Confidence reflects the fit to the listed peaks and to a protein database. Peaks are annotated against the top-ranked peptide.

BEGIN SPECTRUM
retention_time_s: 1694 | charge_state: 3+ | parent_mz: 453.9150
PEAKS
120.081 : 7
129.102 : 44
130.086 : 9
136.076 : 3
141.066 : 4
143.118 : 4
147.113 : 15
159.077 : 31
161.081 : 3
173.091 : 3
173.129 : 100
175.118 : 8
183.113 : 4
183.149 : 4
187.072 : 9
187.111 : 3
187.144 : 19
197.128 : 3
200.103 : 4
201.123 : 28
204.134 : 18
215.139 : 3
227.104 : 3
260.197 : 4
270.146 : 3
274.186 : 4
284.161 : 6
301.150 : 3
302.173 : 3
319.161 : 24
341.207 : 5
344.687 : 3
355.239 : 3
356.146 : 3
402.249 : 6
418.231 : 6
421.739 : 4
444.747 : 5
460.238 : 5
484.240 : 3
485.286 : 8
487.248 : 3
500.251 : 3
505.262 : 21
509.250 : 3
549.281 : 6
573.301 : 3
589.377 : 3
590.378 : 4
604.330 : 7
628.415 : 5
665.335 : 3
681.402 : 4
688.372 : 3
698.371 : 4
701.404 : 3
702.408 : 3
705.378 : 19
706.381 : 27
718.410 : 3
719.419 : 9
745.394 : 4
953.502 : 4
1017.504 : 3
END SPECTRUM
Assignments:
y1 +R	175.118
y2 +V	274.186
y3 +Q	402.249
y4 +M[Oxidation]	549.281
y8	1017.504
y8(2+)	509.250
y9(2+) +K	573.301
b2 +TL	215.139
b6	698.371
y4-CH4SO	485.286
y8-CH4SO	953.502
y8-H2O(2+)	500.251
b2-H2O	197.128
a2	187.144
Candidates, best first:
1. TLKPEELM[Oxidation]QVR [90%]
Elemental formula: C58H102N16O19S
Theoretical neutral mass: 1358.7228 Da
Mass error: +0.3 ppm
Explained intensity: 13%
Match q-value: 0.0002
Precursor neutral mass: 1358.723 Da
Residues the ladder does not order: T1-L2, P4-E6

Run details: Experimental condition: organism: Metallosphaera javensis; material: whole cells; treatment: none (host monoculture). The protease here was trypsin. Measured on Orbitrap Exploris 480 (HCD).